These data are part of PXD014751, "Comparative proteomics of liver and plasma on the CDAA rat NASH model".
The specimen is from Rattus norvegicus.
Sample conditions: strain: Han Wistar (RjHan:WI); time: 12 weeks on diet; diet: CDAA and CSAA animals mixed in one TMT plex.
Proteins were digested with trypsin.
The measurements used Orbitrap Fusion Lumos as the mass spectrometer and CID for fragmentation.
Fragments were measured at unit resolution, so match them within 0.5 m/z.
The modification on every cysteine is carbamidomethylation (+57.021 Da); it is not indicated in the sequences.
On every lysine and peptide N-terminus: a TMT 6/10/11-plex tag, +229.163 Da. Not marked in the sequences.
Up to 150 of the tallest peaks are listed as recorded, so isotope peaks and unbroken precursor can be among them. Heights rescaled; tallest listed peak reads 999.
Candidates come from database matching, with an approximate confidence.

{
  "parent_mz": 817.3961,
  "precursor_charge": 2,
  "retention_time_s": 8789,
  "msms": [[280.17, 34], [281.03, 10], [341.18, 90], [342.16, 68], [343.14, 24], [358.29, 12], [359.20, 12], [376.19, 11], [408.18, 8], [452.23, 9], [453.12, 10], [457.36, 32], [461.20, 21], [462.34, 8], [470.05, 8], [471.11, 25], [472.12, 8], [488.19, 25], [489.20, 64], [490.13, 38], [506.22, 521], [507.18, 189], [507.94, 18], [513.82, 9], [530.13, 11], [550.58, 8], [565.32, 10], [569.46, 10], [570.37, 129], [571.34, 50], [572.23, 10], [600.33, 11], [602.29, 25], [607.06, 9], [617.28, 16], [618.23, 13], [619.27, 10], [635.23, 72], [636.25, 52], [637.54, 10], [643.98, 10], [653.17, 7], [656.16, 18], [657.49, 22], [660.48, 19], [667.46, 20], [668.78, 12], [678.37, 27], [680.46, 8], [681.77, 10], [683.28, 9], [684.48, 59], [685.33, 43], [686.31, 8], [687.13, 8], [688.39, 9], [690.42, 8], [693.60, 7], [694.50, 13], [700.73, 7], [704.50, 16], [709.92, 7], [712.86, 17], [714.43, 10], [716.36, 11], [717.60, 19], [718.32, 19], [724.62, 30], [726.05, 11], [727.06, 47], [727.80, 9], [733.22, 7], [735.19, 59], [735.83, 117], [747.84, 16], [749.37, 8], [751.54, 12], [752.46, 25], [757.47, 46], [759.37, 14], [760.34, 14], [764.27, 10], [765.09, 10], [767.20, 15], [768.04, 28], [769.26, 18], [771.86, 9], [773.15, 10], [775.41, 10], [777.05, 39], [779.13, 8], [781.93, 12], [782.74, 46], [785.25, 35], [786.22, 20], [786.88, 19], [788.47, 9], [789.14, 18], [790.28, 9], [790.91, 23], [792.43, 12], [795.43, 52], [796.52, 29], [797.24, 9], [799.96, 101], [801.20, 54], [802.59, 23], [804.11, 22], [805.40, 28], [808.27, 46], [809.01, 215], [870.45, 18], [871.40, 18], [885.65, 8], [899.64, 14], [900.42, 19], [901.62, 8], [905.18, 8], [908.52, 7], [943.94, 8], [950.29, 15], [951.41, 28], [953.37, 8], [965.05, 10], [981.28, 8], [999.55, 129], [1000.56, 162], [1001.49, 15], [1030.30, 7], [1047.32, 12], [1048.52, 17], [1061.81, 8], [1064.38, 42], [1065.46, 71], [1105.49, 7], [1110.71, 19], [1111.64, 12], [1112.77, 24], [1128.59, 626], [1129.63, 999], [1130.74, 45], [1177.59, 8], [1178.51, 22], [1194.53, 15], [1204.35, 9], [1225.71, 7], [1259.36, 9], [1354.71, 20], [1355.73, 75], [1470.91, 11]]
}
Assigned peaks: 280.17 is y2+, 457.36 is b2+, 488.19 is y4-H2O+, 489.20 is y4-NH3+, 506.22 is y4+, 507.18 is y4+ M+1, 570.37 is b3+, 571.34 is b3+ M+1, 635.23 is y5+, 684.48 is b4+, 795.43 is b5-H2O+, 999.55 is b7+, 1064.38 is y9+, 1128.59 is b8+
Peptide: QVINEGEEPENF
How sure: secure, 99%
Molecular formula: C68[13C]4H109N16[15N]O26; Calculated mass: 1632.7834 Da; Explained intensity: 34%; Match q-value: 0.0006; Species: Rattus norvegicus; Neutral mass: 1632.778 Da; Peptide ends: one end was not made by the enzyme